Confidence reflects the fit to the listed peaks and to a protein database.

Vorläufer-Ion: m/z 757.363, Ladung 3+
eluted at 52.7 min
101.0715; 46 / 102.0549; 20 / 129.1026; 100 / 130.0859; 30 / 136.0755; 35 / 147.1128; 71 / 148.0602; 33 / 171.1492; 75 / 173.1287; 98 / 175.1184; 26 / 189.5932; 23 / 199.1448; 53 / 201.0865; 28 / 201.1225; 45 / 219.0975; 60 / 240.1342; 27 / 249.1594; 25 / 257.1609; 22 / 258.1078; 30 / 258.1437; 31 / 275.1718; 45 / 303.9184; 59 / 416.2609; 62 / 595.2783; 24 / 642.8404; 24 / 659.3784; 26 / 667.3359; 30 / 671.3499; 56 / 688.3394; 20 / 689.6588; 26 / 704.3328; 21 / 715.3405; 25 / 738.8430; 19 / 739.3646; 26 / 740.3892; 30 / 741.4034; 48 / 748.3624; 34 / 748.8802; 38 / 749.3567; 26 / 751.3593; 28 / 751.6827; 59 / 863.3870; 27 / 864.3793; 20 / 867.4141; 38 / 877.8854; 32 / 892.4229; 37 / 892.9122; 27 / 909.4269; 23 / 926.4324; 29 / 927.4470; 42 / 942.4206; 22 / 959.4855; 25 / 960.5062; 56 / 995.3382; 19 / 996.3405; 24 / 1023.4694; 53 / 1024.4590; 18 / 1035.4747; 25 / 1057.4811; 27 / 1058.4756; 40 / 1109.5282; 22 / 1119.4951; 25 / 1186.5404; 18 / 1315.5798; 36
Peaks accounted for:
101.0715 Imm-Q
102.0549 Imm-E
129.1026 y1-H2O+
130.0859 y1-NH3+
136.0755 Imm-Y
147.1128 y1+
173.1287 a2+
201.1225 b2+
257.1609 y2-H2O+
258.1437 y2-NH3+
275.1718 y2+
704.3328 y11++
738.8430 b12++
748.3624 b6+
751.3593 precursor-H2O+++
751.6827 precursor-NH3+++
863.3870 b7+
877.8854 b14++
909.4269 y7+
1023.4694 y8+
1035.4747 y16++
1119.4951 b9+
First choice: TVEDRFDQQKNDYDQLQK, secure, 99%
Molecular formula: C96H148N28O36; Monoisotopic mass: 2269.0611 Da; Backbone bonds with an ion: 10 of 17; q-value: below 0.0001

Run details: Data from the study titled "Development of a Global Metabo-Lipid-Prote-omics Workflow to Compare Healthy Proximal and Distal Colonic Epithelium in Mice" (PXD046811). Source species: Mus musculus. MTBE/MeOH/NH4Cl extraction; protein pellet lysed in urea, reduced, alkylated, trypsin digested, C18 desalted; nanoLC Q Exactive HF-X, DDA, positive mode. Enzyme: trypsin. The measurements used Q Exactive HF-X as the mass spectrometer and HCD for fragmentation.